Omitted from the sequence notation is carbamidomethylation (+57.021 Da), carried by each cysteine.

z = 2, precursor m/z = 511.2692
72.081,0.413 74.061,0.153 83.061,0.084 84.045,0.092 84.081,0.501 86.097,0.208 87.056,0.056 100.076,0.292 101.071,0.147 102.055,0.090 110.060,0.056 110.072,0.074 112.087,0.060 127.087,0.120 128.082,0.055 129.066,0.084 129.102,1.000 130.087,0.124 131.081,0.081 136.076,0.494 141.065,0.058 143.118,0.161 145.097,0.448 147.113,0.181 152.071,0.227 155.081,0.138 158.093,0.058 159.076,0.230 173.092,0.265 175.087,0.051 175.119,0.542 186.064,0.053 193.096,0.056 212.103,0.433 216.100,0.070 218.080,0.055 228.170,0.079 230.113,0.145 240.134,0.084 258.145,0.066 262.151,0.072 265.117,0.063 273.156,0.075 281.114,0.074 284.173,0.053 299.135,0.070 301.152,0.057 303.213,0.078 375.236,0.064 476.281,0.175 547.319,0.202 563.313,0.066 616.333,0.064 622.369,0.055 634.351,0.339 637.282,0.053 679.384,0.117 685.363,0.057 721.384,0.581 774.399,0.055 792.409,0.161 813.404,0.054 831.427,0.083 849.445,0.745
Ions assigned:
ion	m/z
y1	175.119
y2	262.151
y3	375.236
y4	476.281
y5	547.319
y6	634.351
y7	721.384
y9	849.445
b2	173.092
b3	230.113
b4	301.152
y1-NH3	158.093
y9-H2O	831.427
b2-H2O	155.081
b3-H2O	212.103
a2	145.097
a4	273.156
GA-CO internal	101.071
GA internal	129.066
TG-CO internal	131.081
TG-H2O internal	141.065
TG internal	159.076
GAS internal	216.100
immonium T	74.061
immonium L/I	86.097
immonium R-NH3	112.087
Best hit: ATGASSATISR [confident]
PTMs: none | Formula: C40H72N14O17 | Calculated mass: 1020.5200 Da | Precursor error: +3.8 ppm | Cleavages seen: 9 of 10 | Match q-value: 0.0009 | Species: Pseudoramibacter alactolyticus

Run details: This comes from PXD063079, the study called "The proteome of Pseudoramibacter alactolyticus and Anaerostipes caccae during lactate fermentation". Organisms in this study: Anaerostipes caccae and Pseudoramibacter alactolyticus. The sample: material: cells; time: mid-exponential phase. Protein digestion was performed with trypsin. Instrument used: Q Exactive. Fragmentation used: HCD.